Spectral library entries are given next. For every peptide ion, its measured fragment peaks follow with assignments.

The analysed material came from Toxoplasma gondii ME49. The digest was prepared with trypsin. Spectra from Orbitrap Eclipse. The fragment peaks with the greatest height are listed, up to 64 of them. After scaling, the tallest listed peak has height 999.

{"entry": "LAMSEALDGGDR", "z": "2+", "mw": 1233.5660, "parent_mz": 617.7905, "peak_list": [[86.0963, 352, "Imm-L/I"], [90.6508, 81], [104.0529, 123, "Imm-M"], [106.8294, 97], [110.0709, 529], [119.5464, 113], [129.1018, 360], [147.1124, 150], [157.1331, 186, "a2"], [173.7515, 159], [175.1186, 310, "y1"], [182.1294, 149], [185.1282, 315, "b2"], [404.1872, 307, "y4"], [517.2302, 230], [517.7326, 999], [519.2147, 320, "y5"], [585.8438, 337], [703.3395, 469, "y7"], [782.3813, 207], [832.3770, 210, "y8"], [896.3842, 234], [897.3958, 785], [919.4134, 799, "y9"], [959.5432, 448], [1034.4583, 258], [1050.4563, 451, "y10"]]}
Match probability: 0.99

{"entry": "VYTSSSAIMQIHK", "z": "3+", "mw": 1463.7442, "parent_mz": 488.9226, "peak_list": [[101.0706, 36, "Imm-Q"], [110.0712, 82, "Imm-H"], [120.0806, 55], [129.1023, 111, "y1-18"], [130.0860, 54, "y1-17"], [136.0754, 999, "Imm-Y"], [147.1126, 106, "y1"], [156.0773, 54], [157.1332, 256], [161.0922, 147, "int TS-28"], [162.3750, 42], [171.0763, 46, "int TS-18"], [175.0699, 47, "int SS"], [175.1196, 85], [185.1285, 174], [185.1650, 52], [189.0869, 121, "int TS"], [192.1024, 75], [203.6101, 54], [228.0983, 67], [235.1445, 610, "a2"], [237.1240, 131, "int YT-28"], [258.1099, 68], [263.1393, 121, "b2"], [265.1176, 60, "int YT"], [266.1611, 151, "y2-18"], [272.1710, 101], [284.1728, 341, "y2"], [298.2142, 54], [374.2151, 90], [397.2581, 114, "y3"], [436.1877, 57], [464.2635, 94, "y8(2+)"], [471.2801, 114], [507.7741, 132, "y9(2+)"], [508.2898, 61, "y4-17"], [510.2524, 67, "int MQIH"], [516.2416, 74], [525.3125, 127, "y4"], [583.8035, 71], [601.8174, 92, "y11(2+)"], [648.3467, 68], [656.3570, 666, "y5"], [678.3206, 61, "b7-18"], [679.3071, 243], [764.3718, 170], [769.4407, 411, "y6"], [792.3909, 279], [840.4757, 244, "y7"], [927.5113, 290, "y8"], [1014.5457, 294, "y9"], [1101.5743, 219, "y10"]]}
Match probability: 0.99

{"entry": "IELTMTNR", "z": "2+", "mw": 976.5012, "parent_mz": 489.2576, "peak_list": [[84.0441, 63, "Imm-E-18"], [84.0804, 34], [86.0961, 730, "Imm-L/I"], [101.0706, 53], [102.0546, 61, "Imm-E"], [104.0521, 29, "Imm-M"], [110.0709, 39], [112.0867, 24, "Imm-R-17"], [113.0707, 34], [116.0704, 26], [120.0807, 52], [129.1018, 61], [136.0752, 37], [147.1129, 25], [157.0968, 196], [158.0923, 42, "y1-17"], [161.0918, 22], [175.1189, 175, "y1"], [183.1126, 53], [187.1445, 31], [189.0869, 41], [197.1283, 48], [199.0709, 41], [201.1231, 59], [205.1000, 189, "int TM-28"], [215.1390, 545, "a2"], [233.0953, 107, "int TM"], [243.1340, 385, "b2"], [270.1082, 46], [272.1327, 43, "y2-17"], [289.1621, 28, "y2"], [304.1312, 24], [326.1705, 28], [356.1550, 21], [373.1819, 44, "y3-17"], [375.2329, 40], [390.2091, 104, "y3"], [432.2573, 45], [474.3029, 56], [517.2974, 23], [521.2501, 208, "y4"], [547.2786, 22], [578.2711, 31], [603.3451, 63], [605.2693, 26, "y5-17"], [618.3345, 34], [619.3403, 65], [621.3532, 39], [622.2972, 516, "y5"], [674.3772, 137], [675.3361, 24], [688.4031, 37], [689.3831, 38], [690.3759, 58], [691.3563, 46], [717.3727, 57, "y6-18"], [718.3552, 34, "y6-17"], [735.3810, 999, "y6"], [745.4200, 409], [749.4064, 44], [761.4144, 31], [789.3786, 51], [846.4148, 88, "y7-18"], [864.4232, 452, "y7"]]}
Match probability: 0.99

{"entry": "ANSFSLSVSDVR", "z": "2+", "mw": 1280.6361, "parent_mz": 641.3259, "peak_list": [[101.0704, 44], [102.0549, 22], [106.1380, 17], [107.1649, 21], [110.0704, 27], [120.0802, 107, "Imm-F"], [129.1013, 72], [136.0753, 61], [140.8564, 22], [141.0654, 56], [147.1120, 32], [156.8992, 23], [158.0915, 54, "a2"], [159.1123, 93], [169.0603, 77, "b2-17"], [169.5762, 22], [173.1283, 34, "int SL-28"], [175.1186, 150, "y1"], [183.1495, 32], [186.0869, 240, "b2"], [201.1230, 31, "int SL"], [202.0809, 56, "int NS"], [207.1126, 98, "int SF-28"], [235.1080, 50, "int SF"], [255.1080, 160, "b3-18"], [256.0927, 52, "b3-17"], [270.1453, 31], [273.1190, 149, "b3"], [274.1870, 491, "y2"], [304.1300, 67, "int SFS-18"], [322.1399, 40, "int SFS"], [374.1823, 36], [375.1664, 122], [389.2180, 56, "y3"], [402.1756, 36, "b4-18"], [437.2077, 40], [472.1803, 35], [476.2474, 122, "y4"], [483.2161, 41], [485.7428, 38], [557.2683, 31], [575.3139, 163, "y5"], [601.2725, 35], [662.3471, 701, "y6"], [685.4362, 37], [686.4369, 78], [724.3279, 29], [775.4318, 356, "y7"], [784.3636, 45], [844.4510, 38, "y8-18"], [855.5343, 45], [856.5393, 66], [862.4631, 999, "y8"], [875.4755, 49], [984.6027, 46], [1009.5325, 339, "y9"], [1078.5586, 38, "y10-18"], [1096.5646, 361, "y10"], [1119.0138, 31]]}
Match probability: 0.99

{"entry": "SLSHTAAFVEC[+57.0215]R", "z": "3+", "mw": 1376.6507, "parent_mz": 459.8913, "peak_list": [[110.0708, 153, "Imm-H"], [120.0805, 817, "Imm-F"], [129.1017, 439], [130.0859, 135], [136.0752, 115], [147.1126, 231], [158.0929, 84, "y1-17"], [167.0812, 181], [173.1283, 496, "a2"], [175.1188, 235, "y1"], [195.0763, 392], [199.1803, 190], [201.1234, 183, "b2"], [219.1495, 84], [225.0987, 207, "int SH"], [226.1187, 219, "int TAA-18"], [227.1760, 93], [244.1298, 236, "int TAA"], [244.1660, 111], [258.0903, 90], [259.0749, 581], [261.1558, 451], [276.1008, 113], [280.1663, 89], [318.1235, 131, "y2-17"], [335.1501, 536, "y2"], [344.1640, 266], [372.1592, 363], [378.2079, 137], [418.7543, 331], [419.2459, 85], [431.2624, 828], [446.1819, 122, "y3-18"], [450.7532, 777], [464.1937, 999, "y3"], [503.2986, 86], [526.2641, 110, "b5"], [527.2665, 256], [528.2487, 92], [530.3309, 567], [563.2626, 799, "y4"], [579.2899, 168, "b6-18"], [597.2997, 225, "b6"], [632.3290, 106], [640.3484, 303], [643.4154, 582], [650.3286, 206, "b7-18"], [658.3552, 114], [668.3375, 422, "b7"], [690.3859, 96], [691.3766, 85], [692.3054, 456], [710.3314, 254, "y5"], [718.3462, 188], [734.3781, 111], [754.3982, 99], [755.3885, 91], [781.3746, 121, "y6"], [787.4156, 83, "a8"], [797.3950, 117, "b8-18"], [805.3876, 230], [815.4071, 173, "b8"], [852.4035, 155, "y7"], [953.4510, 219, "y8"]]}
Match probability: 0.99

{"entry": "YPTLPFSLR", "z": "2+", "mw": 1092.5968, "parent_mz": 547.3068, "peak_list": [[84.0443, 12], [86.0963, 71, "Imm-L/I"], [110.0709, 11], [120.0808, 27, "Imm-F"], [129.1021, 15], [136.0757, 209, "Imm-Y"], [147.0441, 12], [169.1337, 11], [171.1130, 43, "int PT-28"], [175.1191, 57, "y1"], [181.0973, 108, "int PT-18"], [181.4994, 13], [187.1442, 29, "int TL-28"], [197.1285, 18, "int TL-18"], [199.1079, 93, "int PT"], [215.1394, 15, "int TL"], [217.1343, 13, "int PF-28"], [233.1289, 99, "a2"], [245.1287, 10, "int PF"], [261.1240, 84, "b2"], [294.1821, 109, "int PTL-18"], [310.1826, 102, "y5(2+)"], [312.1925, 41, "int PTL"], [318.1456, 22], [332.1613, 15, "int PFS"], [344.1616, 76, "b3-18"], [358.2103, 11, "y3-17"], [362.1723, 83, "b3"], [366.7247, 23, "y6(2+)"], [375.2357, 14, "y3"], [403.2355, 11], [408.2438, 11, "y7-18(2+)"], [429.2499, 19], [447.2617, 45, "a4"], [457.2458, 28, "b4-18"], [465.7758, 209, "y8(2+)"], [475.2568, 25, "b4"], [522.3050, 44, "y4"], [538.3013, 11, "precursor-18(2+)"], [602.3312, 50, "y5-17"], [619.3578, 999, "y5"], [732.4422, 240, "y6"], [789.4627, 15], [815.4798, 25, "y7-18"], [833.4894, 530, "y7"], [843.4731, 51], [930.5419, 167, "y8"]]}
Match probability: 0.99